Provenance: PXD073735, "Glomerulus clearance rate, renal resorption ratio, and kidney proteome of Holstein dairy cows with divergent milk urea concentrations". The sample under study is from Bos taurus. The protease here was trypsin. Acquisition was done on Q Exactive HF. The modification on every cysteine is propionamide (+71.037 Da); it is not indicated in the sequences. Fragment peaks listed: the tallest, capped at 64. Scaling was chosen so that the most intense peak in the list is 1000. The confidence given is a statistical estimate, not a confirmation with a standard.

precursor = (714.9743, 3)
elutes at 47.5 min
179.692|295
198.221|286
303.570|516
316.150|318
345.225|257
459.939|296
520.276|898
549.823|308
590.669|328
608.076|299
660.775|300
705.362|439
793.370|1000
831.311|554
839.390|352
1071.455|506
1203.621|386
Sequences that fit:
1) SGGDEQQELQDYGSEPFEK: 60%
Peak assignments: 520.276: y4; 793.370: y7; 831.311: b8; 1071.455: y9